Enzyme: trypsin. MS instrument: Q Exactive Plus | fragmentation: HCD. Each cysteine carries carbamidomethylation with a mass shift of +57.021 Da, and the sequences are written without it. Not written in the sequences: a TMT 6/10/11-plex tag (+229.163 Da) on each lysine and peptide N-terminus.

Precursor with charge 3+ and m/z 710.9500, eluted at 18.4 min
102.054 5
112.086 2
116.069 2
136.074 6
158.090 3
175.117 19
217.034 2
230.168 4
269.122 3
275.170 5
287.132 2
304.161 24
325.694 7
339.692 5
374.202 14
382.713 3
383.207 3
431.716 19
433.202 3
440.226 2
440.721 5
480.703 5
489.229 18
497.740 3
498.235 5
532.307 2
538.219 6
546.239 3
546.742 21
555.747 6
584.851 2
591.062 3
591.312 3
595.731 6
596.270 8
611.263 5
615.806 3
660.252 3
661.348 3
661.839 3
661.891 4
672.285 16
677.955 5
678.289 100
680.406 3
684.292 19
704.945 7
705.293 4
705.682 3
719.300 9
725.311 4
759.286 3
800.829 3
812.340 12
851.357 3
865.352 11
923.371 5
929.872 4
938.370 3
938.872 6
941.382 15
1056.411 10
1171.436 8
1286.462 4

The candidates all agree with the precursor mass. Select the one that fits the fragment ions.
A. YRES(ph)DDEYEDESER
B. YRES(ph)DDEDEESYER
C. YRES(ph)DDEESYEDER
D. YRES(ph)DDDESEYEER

Pick D, YRES(ph)DDDESEYEER. Match counts for b and y ions: 9 for A, 11 for B, 9 for C and 16 for D.

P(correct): 99%
Assignments:
p-H3PO4^3+: 678.289
y2: 304.161
b7-H3PO4^2+: 546.742
b5-H3PO4^2+: 431.716
y1: 175.117
b6-H3PO4^2+: 489.229
y7: 941.382
b4-H3PO4^2+: 374.202
y6: 812.340
b12-H3PO4^2+: 865.352
y8: 1056.411
b10-H3PO4^2+: 719.300
y9: 1171.436
y4: 596.270
p-H2O^3+: 704.945
b6^2+: 538.219
imm. Y: 136.074
b7^2+: 595.731
b8-H3PO4^2+: 611.263
y7-H2O: 923.371
b2^2+: 275.170
imm. E: 102.054
b3^2+: 339.692
b5^2+: 480.703
b13-H3PO4^2+: 929.872
y5: 725.311
whole tag: 230.168
y10: 1286.462
b11-H3PO4^2+: 800.829
y3: 433.202
y1-NH3: 158.090
b10-H2O^2+: 759.286
b8^2+: 660.252
b3-NH3: 661.348
b2-NH3: 532.307
y2-NH3: 287.132
imm. R-NH3: 112.086